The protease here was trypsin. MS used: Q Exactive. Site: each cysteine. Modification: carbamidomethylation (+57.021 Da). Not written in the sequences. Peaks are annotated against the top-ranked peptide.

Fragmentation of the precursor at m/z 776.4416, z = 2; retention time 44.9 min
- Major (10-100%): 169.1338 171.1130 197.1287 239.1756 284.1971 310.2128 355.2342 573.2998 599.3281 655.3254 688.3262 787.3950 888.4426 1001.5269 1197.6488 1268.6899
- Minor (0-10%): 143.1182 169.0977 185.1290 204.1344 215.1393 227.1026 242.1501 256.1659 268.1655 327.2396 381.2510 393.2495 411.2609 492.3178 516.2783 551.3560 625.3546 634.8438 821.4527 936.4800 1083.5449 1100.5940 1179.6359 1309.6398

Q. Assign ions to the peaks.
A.
204.1344: y2
516.2783: y6
573.2998: y7
688.3262: y8
787.3950: y9
888.4426: y10
1001.5269: y11
1100.5940: y12
1197.6488: y13
599.3281: y13++
1268.6899: y14
634.8438: y14++
171.1130: b2
284.1971: b3
355.2342: b4
551.3560: b6
1179.6359: y13-H2O
143.1182: a2
327.2396: a4
169.0977: internal-AP
169.1338: internal-PV-CO
185.1290: internal-AI
197.1287: internal-PV
215.1393: internal-IT
256.1659: internal-AIA
268.1655: internal-APV
310.2128: internal-PVI
381.2510: internal-IAPV
411.2609: internal-PVIT
625.3546: internal-PVITVD

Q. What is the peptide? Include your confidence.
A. VAIAPVITVDGPSGAGK
P(correct): 99%